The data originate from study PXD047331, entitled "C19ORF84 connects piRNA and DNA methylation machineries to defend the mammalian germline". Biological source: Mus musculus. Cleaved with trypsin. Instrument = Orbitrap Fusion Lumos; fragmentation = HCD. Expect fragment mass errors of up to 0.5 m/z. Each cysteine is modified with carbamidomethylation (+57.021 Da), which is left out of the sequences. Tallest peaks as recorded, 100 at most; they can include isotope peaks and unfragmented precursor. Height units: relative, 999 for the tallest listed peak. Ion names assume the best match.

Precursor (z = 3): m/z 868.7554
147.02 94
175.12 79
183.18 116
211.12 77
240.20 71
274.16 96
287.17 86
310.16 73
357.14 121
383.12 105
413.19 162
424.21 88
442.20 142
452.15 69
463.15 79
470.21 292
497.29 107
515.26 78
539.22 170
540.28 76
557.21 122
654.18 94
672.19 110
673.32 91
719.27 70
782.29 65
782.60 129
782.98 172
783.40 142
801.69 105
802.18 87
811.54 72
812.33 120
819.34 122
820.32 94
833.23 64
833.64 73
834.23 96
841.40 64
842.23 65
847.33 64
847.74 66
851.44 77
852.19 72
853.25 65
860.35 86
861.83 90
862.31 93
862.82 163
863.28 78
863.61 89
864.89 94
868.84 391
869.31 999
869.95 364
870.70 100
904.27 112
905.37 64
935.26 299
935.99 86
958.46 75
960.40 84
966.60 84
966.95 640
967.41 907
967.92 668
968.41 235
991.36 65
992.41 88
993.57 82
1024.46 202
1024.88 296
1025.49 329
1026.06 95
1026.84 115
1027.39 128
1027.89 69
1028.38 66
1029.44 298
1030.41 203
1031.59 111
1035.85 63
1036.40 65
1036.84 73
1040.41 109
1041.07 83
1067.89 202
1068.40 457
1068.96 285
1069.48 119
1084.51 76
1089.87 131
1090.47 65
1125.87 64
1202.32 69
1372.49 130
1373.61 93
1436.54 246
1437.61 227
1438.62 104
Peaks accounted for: 175.12 is y1, 274.16 is y2, 819.34 is y7, 1029.44 is y9, 1436.54 is y12, 719.27 is y12²⁺, 782.98 is y13²⁺, 811.54 is y14²⁺, 862.31 is y15²⁺, 967.41 is y17²⁺, 1024.88 is y18²⁺, 1068.40 is y19²⁺, 357.14 is b4, 470.21 is b5, 557.21 is b6, 672.19 is b7, 1040.41 is b11, 1036.84 is b20²⁺, 452.15 is b5-H2O, 539.22 is b6-H2O, 654.18 is b7-H2O, 992.41 is b19-H2O²⁺, 862.82 is parent-H2O³⁺, 540.28 is b6-H2O+i, 1030.41 is y9+i, 1437.61 is y12+i
Suggested sequence: DSGPLSDPITGKPYM[Oxidation]PLSEAEEVR
Estimated probability: 0.99
Modifications: oxidation on M15; Elemental formula: C112H178N28O41S; Precursor mass error: +0.7 ppm; Explained intensity: 32%; Backbone bonds with an ion: 13 of 23; Stretches of unproven order: D1-P4, P8-I9, P13-M15, P16-L17, S18-A20